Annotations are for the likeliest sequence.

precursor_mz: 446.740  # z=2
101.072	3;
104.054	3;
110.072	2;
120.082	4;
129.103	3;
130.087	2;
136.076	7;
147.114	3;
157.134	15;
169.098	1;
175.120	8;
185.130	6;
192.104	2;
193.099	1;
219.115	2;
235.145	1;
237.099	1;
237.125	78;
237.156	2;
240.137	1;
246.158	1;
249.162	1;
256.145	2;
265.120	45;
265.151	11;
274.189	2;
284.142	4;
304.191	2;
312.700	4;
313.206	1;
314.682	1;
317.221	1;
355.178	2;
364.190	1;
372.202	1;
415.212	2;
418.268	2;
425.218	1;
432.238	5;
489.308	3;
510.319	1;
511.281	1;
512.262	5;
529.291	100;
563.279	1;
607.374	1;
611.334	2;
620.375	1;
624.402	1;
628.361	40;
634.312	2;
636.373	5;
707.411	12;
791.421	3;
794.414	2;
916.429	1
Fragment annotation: 175.120 y1 | 246.158 y2 | 432.238 y3 | 529.291 y4 | 265.151 y4 2+ | 628.361 y5 | 314.682 y5 2+ | 791.421 y6 | 265.120 b2 | 364.190 b3 | 415.212 y3-NH3 | 511.281 y4-H2O | 512.262 y4-NH3 | 611.334 y5-NH3 | 237.125 a2 | 256.145 internal PW-CO | 284.142 internal PW | 355.178 internal PWA | 136.076 Y immonium
Peptide call: TYVPWAR [99%]
PTMs: none | Formula: C43H61N11O10 | Calculated monoisotopic mass: 891.4603 Da | Bonds covered: 6 of 6 | From protein: LarA-like N-terminal domain-containing protein (DEACI_0069, A0A8S0XB46) | Species: Acididesulfobacillus acetoxydans | Neutral mass: 891.465 Da | Residues whose order the peaks leave open: none

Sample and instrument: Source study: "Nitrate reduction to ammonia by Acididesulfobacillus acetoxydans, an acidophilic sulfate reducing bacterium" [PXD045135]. The sample is from Acididesulfobacillus acetoxydans. Experimental condition: strain: DSM 29876; material: cells; medium: anoxic basal medium with glycerol and yeast extract; time: mid-exponential phase; treatment: nitrate as electron acceptor (20 mM nitrate). The protease here was trypsin. The instrument was Orbitrap Exploris 480, and the fragmentation method was HCD.